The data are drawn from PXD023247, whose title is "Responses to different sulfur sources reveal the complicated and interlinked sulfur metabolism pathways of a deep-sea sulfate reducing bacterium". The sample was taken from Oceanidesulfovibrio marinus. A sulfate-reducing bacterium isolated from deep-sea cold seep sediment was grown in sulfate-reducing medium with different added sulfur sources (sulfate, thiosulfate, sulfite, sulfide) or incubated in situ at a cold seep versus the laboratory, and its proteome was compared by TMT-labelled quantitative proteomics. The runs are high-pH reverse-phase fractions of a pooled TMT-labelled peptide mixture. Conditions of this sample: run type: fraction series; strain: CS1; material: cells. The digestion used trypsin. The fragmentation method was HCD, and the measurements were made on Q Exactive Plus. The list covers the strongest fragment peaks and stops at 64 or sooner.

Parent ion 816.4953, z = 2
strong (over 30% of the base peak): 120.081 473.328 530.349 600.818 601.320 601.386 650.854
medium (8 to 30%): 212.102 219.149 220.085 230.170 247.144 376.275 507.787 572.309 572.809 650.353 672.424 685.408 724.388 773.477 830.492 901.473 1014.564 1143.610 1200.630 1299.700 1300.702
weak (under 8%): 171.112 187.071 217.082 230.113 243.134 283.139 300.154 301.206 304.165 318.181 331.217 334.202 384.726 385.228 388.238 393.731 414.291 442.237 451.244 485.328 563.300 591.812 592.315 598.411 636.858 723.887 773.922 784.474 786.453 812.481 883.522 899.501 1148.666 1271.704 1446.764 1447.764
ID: [TMT6plex]-ALALADDLFPK[TMT6plex] - high, 99%
Modified residues: a TMT 6/10/11-plex tag on the N-terminus and a TMT 6/10/11-plex tag on K11; Elemental formula: C71[13C]8H128N14[15N]2O20; Error: +3.7 ppm; From protein: Glutamine--fructose-6-phosphate aminotransferase [isomerizing] (glmS, A0ABX6NHY8); Position in protein: 528-538; Measured neutral mass: 1630.976 Da; Cleavage: one end was not made by the enzyme; Residues whose order the peaks leave open: A5-D6, L8-F9
Fragment ions: 376.275 -> y1, 473.328 -> y2, 301.206 -> b1, 414.291 -> b2, 485.328 -> b3, 598.411 -> b4, 784.474 -> b6, 899.501 -> b7, 830.492 -> y5-H2O, 300.154 -> int. LAD, 120.081 -> imm F, 230.170 -> tag ion